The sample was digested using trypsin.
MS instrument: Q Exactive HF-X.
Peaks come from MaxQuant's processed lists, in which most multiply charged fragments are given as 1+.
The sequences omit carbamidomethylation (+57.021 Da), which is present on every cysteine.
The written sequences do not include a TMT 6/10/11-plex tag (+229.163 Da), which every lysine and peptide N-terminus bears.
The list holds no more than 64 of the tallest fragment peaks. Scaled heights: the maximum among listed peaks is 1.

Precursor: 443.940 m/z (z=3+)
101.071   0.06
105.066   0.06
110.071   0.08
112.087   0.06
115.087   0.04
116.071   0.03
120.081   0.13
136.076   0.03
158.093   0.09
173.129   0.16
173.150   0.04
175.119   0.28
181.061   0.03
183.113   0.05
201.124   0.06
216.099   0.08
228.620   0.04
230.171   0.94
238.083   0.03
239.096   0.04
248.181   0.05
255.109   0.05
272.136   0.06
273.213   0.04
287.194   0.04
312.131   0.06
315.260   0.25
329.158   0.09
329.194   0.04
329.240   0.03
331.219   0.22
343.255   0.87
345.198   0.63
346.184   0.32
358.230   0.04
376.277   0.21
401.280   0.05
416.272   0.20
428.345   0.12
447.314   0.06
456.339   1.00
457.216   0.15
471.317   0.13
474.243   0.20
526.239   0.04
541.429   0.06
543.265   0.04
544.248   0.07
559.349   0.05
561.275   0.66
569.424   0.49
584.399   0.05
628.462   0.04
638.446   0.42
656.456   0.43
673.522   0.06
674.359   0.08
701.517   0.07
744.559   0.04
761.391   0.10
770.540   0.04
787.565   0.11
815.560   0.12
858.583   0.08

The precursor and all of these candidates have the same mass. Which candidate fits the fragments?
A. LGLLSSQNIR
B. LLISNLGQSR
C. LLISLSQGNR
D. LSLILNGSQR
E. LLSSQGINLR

It is C, LLISLSQGNR. Per candidate, the matched b and y ions number 2 for A, 7 for B, 10 for C, 5 for D and 3 for E.

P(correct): 0.99
Fragment assignments:
| m/z | ion |
|---|---|
| 101.071 | immonium Q |
| 112.087 | immonium R-NH3 |
| 158.093 | y1-NH3 |
| 173.129 | IS-CO internal |
| 175.119 | y1 |
| 183.113 | IS-H2O internal |
| 201.124 | IS internal |
| 216.099 | SQ internal |
| 230.171 | tag ion |
| 272.136 | y2-NH3 |
| 315.260 | a1 |
| 329.158 | y3-NH3 |
| 343.255 | b1 |
| 346.184 | y3 |
| 428.345 | a2 |
| 456.339 | b2 |
| 457.216 | y4-NH3 |
| 474.243 | y4 |
| 541.429 | a3 |
| 543.265 | y5-H2O |
| 544.248 | y5-NH3 |
| 561.275 | y5 |
| 569.424 | b3 |
| 628.462 | a4 |
| 638.446 | b4-H2O |
| 656.456 | b4 |
| 674.359 | y6 |
| 761.391 | y7 |